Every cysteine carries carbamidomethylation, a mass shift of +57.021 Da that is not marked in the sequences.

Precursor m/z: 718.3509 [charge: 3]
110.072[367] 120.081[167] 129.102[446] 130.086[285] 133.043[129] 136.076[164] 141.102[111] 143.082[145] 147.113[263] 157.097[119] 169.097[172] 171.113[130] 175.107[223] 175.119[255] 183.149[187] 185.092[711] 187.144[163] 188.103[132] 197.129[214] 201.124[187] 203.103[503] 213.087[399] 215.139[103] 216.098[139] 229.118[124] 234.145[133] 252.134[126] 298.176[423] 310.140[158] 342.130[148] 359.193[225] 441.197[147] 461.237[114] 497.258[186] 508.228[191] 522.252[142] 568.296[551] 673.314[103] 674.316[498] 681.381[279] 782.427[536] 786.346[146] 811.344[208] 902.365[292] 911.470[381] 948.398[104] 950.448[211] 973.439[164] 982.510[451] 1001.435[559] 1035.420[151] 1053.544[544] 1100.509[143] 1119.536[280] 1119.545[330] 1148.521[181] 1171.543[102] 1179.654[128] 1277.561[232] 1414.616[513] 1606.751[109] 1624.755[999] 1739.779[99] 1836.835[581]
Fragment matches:
175.119  y_1 +R
497.258  y_4 +NHA
568.296  y_5 +A
681.381  y_6 +L
782.427  y_7 +T
911.470  y_8 +E
982.510  y_9 +A
1053.544  y_10 +A
216.098  b_2 +NT
902.365  b_8
1001.435  b_9 +V
1100.509  b_10 +V
1171.543  b_11 +A
188.103  a_2
973.439  a_9
342.130  int(PDE)
441.197  int(PDEV)
110.072  imm. H
133.043  imm. C(cam)
Top hit: NTCGKPDEVVAAETLANHAR (confident)
Modified residues: only the fixed ones
Calculated mass: 2152.0331 Da
Explained intensity: 33%
Bond coverage: 11 of 19
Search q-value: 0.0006
From protein: Ubiquitin carboxyl-terminal hydrolase (LOC118264130, A0A9R0F328)
Protein positions: 267-286
Protein's organism: Spodoptera frugiperda
Observed mass: 2152.031 Da

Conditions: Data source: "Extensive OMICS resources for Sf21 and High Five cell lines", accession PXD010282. Species in the dataset: Spodoptera frugiperda and Trichoplusia ni. Proteins were proteolysed with trypsin. These are deconvoluted peaks, so an ion of higher charge, the precursor included, can appear at its 1+ m/z.